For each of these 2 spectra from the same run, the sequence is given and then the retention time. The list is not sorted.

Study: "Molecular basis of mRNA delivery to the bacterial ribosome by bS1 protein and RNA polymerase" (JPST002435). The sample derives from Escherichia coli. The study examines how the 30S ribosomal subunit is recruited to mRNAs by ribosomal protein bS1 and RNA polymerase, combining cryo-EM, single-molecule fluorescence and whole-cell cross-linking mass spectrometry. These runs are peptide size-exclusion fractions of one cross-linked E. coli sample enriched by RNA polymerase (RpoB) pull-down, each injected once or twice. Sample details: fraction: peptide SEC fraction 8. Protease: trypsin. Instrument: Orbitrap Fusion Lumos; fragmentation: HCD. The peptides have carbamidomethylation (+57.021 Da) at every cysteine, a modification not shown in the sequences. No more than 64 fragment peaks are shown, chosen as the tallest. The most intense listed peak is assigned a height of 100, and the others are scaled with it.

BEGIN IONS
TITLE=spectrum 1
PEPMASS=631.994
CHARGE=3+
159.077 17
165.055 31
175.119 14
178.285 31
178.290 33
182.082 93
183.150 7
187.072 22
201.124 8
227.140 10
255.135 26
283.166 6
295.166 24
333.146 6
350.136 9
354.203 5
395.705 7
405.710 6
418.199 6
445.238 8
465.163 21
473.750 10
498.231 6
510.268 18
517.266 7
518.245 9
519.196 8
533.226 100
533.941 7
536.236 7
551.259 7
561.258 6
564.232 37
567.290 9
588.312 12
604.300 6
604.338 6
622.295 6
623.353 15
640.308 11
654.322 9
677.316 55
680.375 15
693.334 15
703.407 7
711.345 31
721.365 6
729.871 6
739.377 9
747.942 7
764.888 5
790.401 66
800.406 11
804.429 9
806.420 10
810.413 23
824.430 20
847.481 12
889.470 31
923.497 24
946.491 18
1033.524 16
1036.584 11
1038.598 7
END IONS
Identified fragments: 182.08 = y1, 295.17 = y2, 804.43 = y9, 187.07 = b2, 350.14 = b3, 465.16 = b4, 564.23 = b5, 677.32 = b6, 790.40 = b7, 889.47 = b8, 946.49 = b9, 1033.52 = b10, 159.08 = a2, 536.24 = a5
Interpretation: DAYDVLIVGSGPAGAAAAIY
Confidence in the match: very high, 99%
tR = 101.1 min

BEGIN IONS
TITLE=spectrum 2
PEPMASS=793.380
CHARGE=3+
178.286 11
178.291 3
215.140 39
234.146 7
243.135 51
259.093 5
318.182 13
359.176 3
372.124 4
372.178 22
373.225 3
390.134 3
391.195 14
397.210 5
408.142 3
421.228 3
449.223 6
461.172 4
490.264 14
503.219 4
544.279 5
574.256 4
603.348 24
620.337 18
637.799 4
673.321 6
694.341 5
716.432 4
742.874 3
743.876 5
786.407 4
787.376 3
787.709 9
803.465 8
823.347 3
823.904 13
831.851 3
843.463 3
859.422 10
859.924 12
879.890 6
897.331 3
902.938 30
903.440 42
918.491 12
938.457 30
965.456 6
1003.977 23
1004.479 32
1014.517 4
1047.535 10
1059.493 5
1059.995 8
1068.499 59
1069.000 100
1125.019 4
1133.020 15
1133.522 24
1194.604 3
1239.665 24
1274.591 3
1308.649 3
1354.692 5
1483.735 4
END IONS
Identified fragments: 234.15 = y2, 397.21 = y3, 544.28 = y4, 673.32 = y5, 786.41 = y6, 1014.52 = y8, 1239.67 = y10, 620.34 = y10^2+, 1354.69 = y11, 1483.74 = y12, 823.90 = y13^2+, 859.42 = y14^2+, 902.94 = y15^2+, 938.46 = y16^2+, 1003.98 = y17^2+, 1068.50 = y18^2+, 1133.02 = y19^2+, 243.14 = b2, 372.18 = b3, 503.22 = b4, 574.26 = b5, 1059.49 = y18-18^2+, 1060.00 = y18-17^2+, 215.14 = a2, 787.38 = precursor-18^3+, 787.71 = precursor-17^3+, 259.09 = internal-EE, 372.12 = internal-EEM-18, 390.13 = internal-EEM, 408.14 = internal-YED, 461.17 = internal-EEMA, 859.92 = y14^2+ isotope, 903.44 = y15^2+ isotope, 1004.48 = y17^2+ isotope, 1069.00 = y18^2+ isotope, 1133.52 = y19^2+ isotope
Interpretation: IEEMASAYEDPKEVIEFYSK
Confidence in the match: very high, 99%
tR = 91.8 min